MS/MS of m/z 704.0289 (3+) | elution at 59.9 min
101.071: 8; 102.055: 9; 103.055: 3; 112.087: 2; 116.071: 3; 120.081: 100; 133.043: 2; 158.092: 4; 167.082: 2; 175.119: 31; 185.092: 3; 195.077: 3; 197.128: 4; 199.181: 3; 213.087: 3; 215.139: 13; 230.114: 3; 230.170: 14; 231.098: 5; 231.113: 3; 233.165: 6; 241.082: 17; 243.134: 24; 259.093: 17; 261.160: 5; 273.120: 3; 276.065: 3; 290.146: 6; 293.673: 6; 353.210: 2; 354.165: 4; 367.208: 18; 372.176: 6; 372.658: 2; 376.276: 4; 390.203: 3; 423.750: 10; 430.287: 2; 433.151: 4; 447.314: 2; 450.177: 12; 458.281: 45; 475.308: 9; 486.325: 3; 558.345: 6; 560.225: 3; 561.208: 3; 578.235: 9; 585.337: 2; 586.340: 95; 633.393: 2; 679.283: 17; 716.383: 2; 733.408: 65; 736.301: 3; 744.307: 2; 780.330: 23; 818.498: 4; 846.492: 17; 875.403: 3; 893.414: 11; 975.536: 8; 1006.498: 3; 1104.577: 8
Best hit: (tmt)-K(succ)QFLEELLTTQC(cam)DR - strong, 90%
Molecular formula: C88[13C]4H149N22[15N]O31S; Theoretical neutral mass: 2109.0615 Da; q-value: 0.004; Precursor neutral mass: 2109.065 Da; Residues whose order the peaks leave open: none
Peaks accounted for: {"175.12": "y1", "290.15": "y2", "450.18": "y3", "578.24": "y4", "679.28": "y5", "780.33": "y6", "893.41": "y7", "1006.50": "y8", "458.28": "b1", "586.34": "b2", "293.67": "b2^2+", "733.41": "b3", "367.21": "b3^2+", "846.49": "b4", "423.75": "b4^2+", "975.54": "b5", "1104.58": "b6", "158.09": "y1-NH3", "273.12": "y2-NH3", "433.15": "y3-NH3", "560.23": "y4-H2O", "561.21": "y4-NH3", "875.40": "y7-H2O", "716.38": "b3-NH3", "430.29": "a1", "558.35": "a2", "818.50": "a4", "197.13": "int(LT-H2O)", "215.14": "int(LT)", "230.11": "int(TQ)", "231.10": "int(EE-CO)", "233.17": "int(FL-CO)", "241.08": "int(EE-H2O)", "243.13": "int(LE)", "259.09": "int(EE)", "261.16": "int(FL)", "276.07": "int(C(cam)D)", "354.17": "int(LEE-H2O)", "372.18": "int(LEE)", "390.20": "int(FLE)", "101.07": "imm(Q)", "102.06": "imm(E)", "112.09": "imm(R-NH3)", "120.08": "imm(F)", "133.04": "imm(C(cam))", "230.17": "cleaved tag"}

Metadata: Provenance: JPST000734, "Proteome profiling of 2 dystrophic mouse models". The material is from Mus musculus. The sample: strain: C57BL/6 background; material: tibialis anterior muscle; health: mixed: healthy and Duchenne muscular dystrophy models; time: 80 weeks of age; multiplexed genotypes: wild type, mdx, mdx52 (3 mice each); fraction: IEF fraction 18. Proteins were proteolysed with trypsin. The mass spectrometer used was Q Exactive, with HCD as the fragmentation method.